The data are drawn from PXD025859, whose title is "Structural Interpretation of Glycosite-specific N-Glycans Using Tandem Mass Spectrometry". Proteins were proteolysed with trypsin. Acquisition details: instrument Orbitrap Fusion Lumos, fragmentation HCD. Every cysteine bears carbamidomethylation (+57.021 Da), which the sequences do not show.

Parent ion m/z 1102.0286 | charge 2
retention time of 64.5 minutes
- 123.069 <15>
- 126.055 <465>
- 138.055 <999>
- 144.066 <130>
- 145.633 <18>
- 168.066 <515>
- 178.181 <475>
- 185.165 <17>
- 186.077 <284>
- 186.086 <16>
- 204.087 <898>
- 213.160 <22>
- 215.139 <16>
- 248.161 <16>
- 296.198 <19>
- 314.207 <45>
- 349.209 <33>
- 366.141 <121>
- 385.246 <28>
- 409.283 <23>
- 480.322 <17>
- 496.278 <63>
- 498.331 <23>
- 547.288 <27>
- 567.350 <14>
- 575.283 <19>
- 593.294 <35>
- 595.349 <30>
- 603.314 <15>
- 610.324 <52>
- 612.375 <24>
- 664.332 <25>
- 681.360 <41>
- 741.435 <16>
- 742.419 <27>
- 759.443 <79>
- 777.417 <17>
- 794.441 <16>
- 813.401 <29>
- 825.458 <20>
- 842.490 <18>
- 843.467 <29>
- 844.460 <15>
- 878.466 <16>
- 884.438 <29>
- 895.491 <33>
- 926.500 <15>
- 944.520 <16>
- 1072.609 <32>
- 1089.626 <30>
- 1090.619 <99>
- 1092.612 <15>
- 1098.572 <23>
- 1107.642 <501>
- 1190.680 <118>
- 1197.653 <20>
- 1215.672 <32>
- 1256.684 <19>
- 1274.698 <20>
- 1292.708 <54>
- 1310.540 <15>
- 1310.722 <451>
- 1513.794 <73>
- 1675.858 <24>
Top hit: VLTLAN(+1095.40)FTTK
Certainty: fairly high
Modified residues: an N-glycan of composition HexNAc3Hex3 on N6 | Molecular formula: C93H155N15O45 | Precursor error: +5.7 ppm | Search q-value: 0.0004 | Neutral mass: 2202.043 Da
Peaks accounted for: 138.055: oxonium HexNAc fragment; 144.066: oxonium HexNAc fragment; 168.066: oxonium HexNAc-2H2O; 185.165: a2; 186.077: oxonium HexNAc-H2O; 186.086: internal AN; 204.087: oxonium HexNAc; 213.160: b2; 215.139: internal LT; 248.161: y2; 296.198: b3-H2O; 314.207: b3; 349.209: y3; 366.141: oxonium HexHexNAc; 409.283: b4-H2O; 480.322: b5-H2O; 496.278: y4; 498.331: b5; 593.294: y5-NH3; 595.349: b6-NH3; 610.324: y5; 612.375: b6; 664.332: y6-NH3; 681.360: y6; 741.435: b7-H2O; 742.419: b7-NH3; 759.443: b7; 777.417: y7-NH3; 794.441: y7; 843.467: b8-NH3; 878.466: y8-NH3; 895.491: y8; 944.520: b9-NH3; 1107.642: Y0; 1310.722: Y1; 1513.794: Y2; 1675.858: Y3